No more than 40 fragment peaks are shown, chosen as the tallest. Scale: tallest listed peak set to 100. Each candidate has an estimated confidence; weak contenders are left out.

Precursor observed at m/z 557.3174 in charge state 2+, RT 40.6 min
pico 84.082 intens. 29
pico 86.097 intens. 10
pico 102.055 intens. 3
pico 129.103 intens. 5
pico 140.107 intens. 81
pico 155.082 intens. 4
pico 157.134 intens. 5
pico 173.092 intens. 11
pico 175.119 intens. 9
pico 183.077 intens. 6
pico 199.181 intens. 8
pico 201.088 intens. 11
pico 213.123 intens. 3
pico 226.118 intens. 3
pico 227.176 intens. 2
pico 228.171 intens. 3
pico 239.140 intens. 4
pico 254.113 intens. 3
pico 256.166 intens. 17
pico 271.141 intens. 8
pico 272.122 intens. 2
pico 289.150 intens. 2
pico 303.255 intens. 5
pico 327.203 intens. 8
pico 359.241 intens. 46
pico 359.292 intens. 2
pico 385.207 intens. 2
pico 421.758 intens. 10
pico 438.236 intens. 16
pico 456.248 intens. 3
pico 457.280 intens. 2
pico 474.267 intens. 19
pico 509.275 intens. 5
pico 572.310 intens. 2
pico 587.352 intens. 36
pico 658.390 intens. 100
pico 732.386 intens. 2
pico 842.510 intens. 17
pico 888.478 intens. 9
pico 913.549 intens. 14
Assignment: EAAK[Propionyl]ALDK[Propionyl]R
Estimated confidence: 90%
Modified residues: propionylation on K4 and propionylation on K8
Theoretical neutral mass: 1112.6190 Da
Mass error: +1.1 ppm
Explained intensity: 67%
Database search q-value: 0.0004
Protein match: Small ribosomal subunit protein eS12 (RPS12, P25398)
Precursor neutral mass: 1112.620 Da
Matched peaks:
mz,ion
86.097,immonium L/I
102.055,a1
173.092,a2
175.119,y1
183.077,b2-H2O
201.088,b2
228.171,int AK[Propionyl]-CO
254.113,b3-H2O
256.166,int AK[Propionyl]
272.122,b3
327.203,int AAK[Propionyl]
359.241,y2
421.758,y6++
438.236,b4-H2O
456.248,b4
457.280,y7++
474.267,y3
509.275,b5-H2O
587.352,y4
658.390,y5
842.510,y6
913.549,y7

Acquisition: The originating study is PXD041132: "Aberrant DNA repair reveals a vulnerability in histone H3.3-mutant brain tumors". Species: Homo sapiens. Sample details: strain: U2OS; material: cells (histone gel bands from total extract). Protein digestion was performed with trypsin. Spectra were acquired by HCD fragmentation; the instrument was Q Exactive HF.